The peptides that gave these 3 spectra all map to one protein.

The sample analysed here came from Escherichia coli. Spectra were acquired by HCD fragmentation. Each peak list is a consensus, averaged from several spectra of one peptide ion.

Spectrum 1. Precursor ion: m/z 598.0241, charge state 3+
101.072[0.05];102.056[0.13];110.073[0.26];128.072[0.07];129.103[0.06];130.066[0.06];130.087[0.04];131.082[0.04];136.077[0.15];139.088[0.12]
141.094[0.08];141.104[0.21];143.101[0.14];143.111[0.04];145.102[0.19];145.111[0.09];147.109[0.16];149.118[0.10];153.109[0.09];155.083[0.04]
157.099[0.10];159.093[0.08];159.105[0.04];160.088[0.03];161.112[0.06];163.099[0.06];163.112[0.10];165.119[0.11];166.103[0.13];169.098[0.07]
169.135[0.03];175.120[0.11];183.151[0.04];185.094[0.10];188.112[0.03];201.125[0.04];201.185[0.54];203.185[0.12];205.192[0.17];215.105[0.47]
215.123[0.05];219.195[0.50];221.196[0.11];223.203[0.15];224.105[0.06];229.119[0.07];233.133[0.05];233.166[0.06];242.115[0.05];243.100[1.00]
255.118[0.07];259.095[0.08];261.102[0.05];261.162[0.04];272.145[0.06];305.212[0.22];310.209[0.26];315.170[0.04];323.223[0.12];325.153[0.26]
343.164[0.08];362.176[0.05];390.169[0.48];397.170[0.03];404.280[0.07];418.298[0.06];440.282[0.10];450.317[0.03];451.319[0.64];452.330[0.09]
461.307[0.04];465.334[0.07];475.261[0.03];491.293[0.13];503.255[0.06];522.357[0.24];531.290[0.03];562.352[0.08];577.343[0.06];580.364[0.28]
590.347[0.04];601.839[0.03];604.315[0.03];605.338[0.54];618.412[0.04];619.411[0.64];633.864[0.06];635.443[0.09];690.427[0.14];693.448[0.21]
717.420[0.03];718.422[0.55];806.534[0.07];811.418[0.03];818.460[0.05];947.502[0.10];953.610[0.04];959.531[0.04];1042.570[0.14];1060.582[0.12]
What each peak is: {"Imm-W": 159.093, "int(PSG-H2O)": 224.105, "int(PSG)": 242.115, "whole tag": 305.212, "y3++": 310.209, "int(PSGT)": 343.164, "y1+": 451.319, "y1+ iso1": 452.330, "b1+": 491.293, "y2+": 522.357, "a2+": 577.343, "b2+": 605.338, "y3+": 619.411, "a3+": 690.427, "b3+": 718.422, "b6+": 959.531, "b7-H2O+": 1042.570, "b7+": 1060.582}
Peptide matches:
* [iTRAQ8plex]-WNIPSGTIPAK[iTRAQ8plex] 99%

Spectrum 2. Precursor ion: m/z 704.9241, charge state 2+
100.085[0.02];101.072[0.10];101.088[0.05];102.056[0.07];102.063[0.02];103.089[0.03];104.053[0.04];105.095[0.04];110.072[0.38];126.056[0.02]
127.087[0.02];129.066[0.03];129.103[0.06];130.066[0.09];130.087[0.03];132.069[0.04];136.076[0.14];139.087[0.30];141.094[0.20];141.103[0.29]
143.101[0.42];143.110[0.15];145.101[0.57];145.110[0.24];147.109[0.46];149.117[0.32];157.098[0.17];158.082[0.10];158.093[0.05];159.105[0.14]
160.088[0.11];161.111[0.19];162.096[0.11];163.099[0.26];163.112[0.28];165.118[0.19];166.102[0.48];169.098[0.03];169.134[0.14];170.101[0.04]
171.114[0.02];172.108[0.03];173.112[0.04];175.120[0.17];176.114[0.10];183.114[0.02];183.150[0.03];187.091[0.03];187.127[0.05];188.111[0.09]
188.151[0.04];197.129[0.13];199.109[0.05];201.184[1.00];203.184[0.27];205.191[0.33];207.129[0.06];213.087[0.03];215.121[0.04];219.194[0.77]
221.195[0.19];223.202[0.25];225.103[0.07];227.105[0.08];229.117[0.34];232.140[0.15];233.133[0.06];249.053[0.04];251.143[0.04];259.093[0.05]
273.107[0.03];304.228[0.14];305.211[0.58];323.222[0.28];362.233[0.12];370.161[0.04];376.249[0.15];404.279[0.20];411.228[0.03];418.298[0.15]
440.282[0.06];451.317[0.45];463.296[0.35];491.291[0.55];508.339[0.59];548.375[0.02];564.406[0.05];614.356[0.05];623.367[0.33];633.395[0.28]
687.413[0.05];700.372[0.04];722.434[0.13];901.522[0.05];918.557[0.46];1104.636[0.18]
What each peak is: {"whole tag": 305.211, "y1+": 451.317, "a1+": 463.296, "b1+": 491.291, "y2+": 508.339, "y3+": 623.367, "b3+": 687.413, "y4+": 722.434, "y6+": 918.557}
Peptide matches:
* [iTRAQ8plex]-WPVVN[Deamidated]GK[iTRAQ8plex] 99%

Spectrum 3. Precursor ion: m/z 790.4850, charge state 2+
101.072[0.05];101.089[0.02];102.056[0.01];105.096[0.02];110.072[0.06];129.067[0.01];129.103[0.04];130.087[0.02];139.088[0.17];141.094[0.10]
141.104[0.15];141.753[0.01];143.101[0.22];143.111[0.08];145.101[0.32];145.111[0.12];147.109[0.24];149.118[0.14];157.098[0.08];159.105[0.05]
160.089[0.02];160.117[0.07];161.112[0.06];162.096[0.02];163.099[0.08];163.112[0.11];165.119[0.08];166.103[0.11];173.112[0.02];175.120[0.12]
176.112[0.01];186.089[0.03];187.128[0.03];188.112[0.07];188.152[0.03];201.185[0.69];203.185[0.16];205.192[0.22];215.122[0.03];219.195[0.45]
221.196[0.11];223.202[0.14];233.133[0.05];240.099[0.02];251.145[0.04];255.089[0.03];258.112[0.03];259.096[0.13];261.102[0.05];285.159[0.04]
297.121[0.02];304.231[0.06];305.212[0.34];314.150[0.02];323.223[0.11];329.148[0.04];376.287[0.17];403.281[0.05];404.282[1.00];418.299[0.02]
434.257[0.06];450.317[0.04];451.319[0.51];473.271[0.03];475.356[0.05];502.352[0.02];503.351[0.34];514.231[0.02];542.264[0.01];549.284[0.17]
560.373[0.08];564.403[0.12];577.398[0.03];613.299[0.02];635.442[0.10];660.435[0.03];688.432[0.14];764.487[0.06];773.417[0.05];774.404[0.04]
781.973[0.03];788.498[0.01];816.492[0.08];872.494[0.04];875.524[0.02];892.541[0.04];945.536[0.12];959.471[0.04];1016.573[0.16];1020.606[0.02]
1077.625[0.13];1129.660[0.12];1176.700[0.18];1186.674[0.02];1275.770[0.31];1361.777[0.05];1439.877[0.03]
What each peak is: {"Imm-Q": 101.072, "Imm-E": 102.056, "int(VGQ)": 285.159, "whole tag": 305.212, "int(GQQ)": 314.150, "int(QEA)": 329.148, "a1+": 376.287, "b1+": 404.282, "y1+": 451.319, "a2+": 475.356, "b2+": 503.351, "b3+": 560.373, "y2+": 564.403, "y3+": 635.442, "a4+": 660.435, "b4+": 688.432, "y4+": 764.487, "parent-NH3++": 781.973, "a5+": 788.498, "b5+": 816.492, "y5-NH3+": 875.524, "y5+": 892.541, "b6+": 945.536, "b7+": 1016.573, "y6+": 1020.606, "y7+": 1077.625, "b8+": 1129.660, "y8+": 1176.700}
Peptide matches:
* [iTRAQ8plex]-VVGQQEAIK[iTRAQ8plex] 99%

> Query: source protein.
Periplasmic nitrate reductase (napA, P33937).

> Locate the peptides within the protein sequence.
VVGQQEAIK (32-40), WNIPSGTIPAK (446-456), WPVVNGK (658-664).

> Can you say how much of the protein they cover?
In residues: 27 of 828, or 3%.